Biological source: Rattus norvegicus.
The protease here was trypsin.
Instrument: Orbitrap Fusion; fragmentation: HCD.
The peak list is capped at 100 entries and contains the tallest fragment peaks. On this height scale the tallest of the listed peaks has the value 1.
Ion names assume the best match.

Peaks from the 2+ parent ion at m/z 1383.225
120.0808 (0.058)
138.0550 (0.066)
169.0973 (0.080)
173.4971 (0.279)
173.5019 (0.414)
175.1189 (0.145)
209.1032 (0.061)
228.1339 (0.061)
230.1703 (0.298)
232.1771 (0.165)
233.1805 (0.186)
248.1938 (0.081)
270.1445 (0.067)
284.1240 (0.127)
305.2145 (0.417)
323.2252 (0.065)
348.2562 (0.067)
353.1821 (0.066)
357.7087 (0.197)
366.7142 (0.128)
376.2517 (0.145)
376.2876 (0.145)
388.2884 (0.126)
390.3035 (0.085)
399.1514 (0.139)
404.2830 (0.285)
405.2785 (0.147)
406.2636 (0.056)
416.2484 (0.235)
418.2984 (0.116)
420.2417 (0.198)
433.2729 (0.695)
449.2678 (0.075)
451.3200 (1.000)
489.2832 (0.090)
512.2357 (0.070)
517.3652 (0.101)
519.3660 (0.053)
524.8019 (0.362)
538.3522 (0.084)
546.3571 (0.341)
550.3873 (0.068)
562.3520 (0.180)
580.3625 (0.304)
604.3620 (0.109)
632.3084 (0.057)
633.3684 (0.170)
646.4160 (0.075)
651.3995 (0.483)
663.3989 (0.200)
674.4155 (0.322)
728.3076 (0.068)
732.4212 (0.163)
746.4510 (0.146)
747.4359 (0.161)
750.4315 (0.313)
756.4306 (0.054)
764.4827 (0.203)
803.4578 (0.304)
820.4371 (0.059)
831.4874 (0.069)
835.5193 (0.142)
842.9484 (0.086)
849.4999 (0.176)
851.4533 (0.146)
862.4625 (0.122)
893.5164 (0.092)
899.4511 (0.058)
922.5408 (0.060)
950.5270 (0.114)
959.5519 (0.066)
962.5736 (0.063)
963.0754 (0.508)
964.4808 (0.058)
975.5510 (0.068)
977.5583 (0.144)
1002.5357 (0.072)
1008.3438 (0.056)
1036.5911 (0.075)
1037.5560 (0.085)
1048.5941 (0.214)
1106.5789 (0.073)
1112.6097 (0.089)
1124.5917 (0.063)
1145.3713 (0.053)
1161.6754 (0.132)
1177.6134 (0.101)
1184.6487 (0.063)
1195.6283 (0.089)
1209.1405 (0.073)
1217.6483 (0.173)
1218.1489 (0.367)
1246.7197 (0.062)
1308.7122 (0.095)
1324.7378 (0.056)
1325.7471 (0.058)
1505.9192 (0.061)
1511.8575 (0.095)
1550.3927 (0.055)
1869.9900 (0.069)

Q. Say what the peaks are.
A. imm(F) (120.0808); whole tag (305.2145); a(1) (405.2785); b(1) (433.2729); y(1) (451.3200); b(2) (546.3571); y(2)-18 (562.3520); y(2) (580.3625); a(3) (646.4160); y(3) (651.3995); b(3) (674.4155); y(4) (764.4827); b(4) (803.4578); y(5) (835.5193); b(5) (950.5270); y(7) (1036.5911); b(6) (1037.5560); b(7)-18 (1106.5789); b(7) (1124.5917); b(8)-18 (1177.6134); b(8) (1195.6283); b(9) (1308.7122)

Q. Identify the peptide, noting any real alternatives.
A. [+304.2071]-QLQEFSSAIEEYNSALAEK[+304.2071] (confidence 0.99)

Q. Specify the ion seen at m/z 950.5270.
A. That peak, m/z 950.5270, is b(5): the first 5 residues (QLQEF), charge 1+.

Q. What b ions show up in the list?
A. b1, b2, b3, b4, b5, b6, b7, b8 and b9.

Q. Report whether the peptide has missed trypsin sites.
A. No, none.

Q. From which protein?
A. Centromere/kinetochore protein zw10 homolog (Zw10, Q4V8C2), residues 111 to 129.